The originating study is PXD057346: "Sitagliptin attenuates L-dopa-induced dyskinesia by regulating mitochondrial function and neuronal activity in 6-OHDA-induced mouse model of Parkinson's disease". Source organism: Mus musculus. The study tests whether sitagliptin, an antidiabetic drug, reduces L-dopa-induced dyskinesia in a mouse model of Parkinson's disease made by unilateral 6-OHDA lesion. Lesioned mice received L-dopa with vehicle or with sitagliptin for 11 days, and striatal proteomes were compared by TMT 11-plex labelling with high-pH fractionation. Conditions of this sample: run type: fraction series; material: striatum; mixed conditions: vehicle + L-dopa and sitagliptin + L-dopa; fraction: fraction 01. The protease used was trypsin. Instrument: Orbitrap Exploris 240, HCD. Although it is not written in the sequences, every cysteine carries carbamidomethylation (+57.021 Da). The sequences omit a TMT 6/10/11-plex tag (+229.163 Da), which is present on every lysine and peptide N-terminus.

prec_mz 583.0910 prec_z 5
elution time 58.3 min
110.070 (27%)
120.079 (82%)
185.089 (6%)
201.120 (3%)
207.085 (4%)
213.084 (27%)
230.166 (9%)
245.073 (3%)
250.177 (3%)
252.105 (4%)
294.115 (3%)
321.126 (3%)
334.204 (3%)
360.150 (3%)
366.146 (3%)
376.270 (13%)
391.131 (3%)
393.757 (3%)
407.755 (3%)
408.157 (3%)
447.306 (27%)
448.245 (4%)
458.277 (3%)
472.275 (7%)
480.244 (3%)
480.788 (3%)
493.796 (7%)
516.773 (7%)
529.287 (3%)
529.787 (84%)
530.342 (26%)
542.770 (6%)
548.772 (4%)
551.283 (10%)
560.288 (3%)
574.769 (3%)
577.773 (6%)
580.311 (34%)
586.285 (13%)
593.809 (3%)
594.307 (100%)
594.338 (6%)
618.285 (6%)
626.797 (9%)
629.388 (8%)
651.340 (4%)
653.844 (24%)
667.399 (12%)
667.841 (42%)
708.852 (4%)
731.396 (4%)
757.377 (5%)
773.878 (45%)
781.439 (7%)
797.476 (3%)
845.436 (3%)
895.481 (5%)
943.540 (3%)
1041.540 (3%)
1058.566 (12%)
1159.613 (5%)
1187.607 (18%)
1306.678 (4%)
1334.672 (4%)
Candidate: LRFPAEDEFPDLS(-h2o)SHNNHM(ox)AK
Chance of being right: 0.45
Other possibilities: LRFPAEDEFPDLSS(-h2o)HNNHM(ox)AK (prob. 0.45)
Same sequence; the site is what is uncertain.
Organism: Mus musculus | Neutral mass: 2910.419 Da
Marked peaks, taking the likeliest candidate: {"110.07": "imm. H", "120.08": "imm. F", "185.09": "PD-CO internal", "213.08": "PD internal", "230.17": "cleaved tag", "245.07": "ED internal", "250.18": "b_2++", "252.11": "HN internal", "294.12": "S(-h2o)SH internal", "360.15": "FPD internal", "366.15": "HNN internal", "376.27": "y_1", "407.76": "b_5++", "408.16": "S(-h2o)SHN internal", "447.31": "y_2", "448.25": "y_6-CH4SO++", "472.28": "b_6++", "480.24": "y_6++", "516.77": "y_7-CH4SO++", "529.79": "b_7++", "530.34": "y_3-CH4SO", "548.77": "y_7++", "594.31": "b_8++", "594.34": "y_3", "618.29": "y_9-NH3++", "626.80": "y_9++", "629.39": "b_3-NH3", "667.40": "y_4-CH4SO", "667.84": "b_9++", "731.40": "y_4", "773.88": "b_11++", "781.44": "y_5-CH4SO", "797.48": "b_5-NH3", "845.44": "y_5", "895.48": "y_6-CH4SO", "943.54": "b_6", "1041.54": "b_7-NH3", "1058.57": "b_7", "1159.61": "a_8", "1187.61": "b_8", "1306.68": "a_9", "1334.67": "b_9"}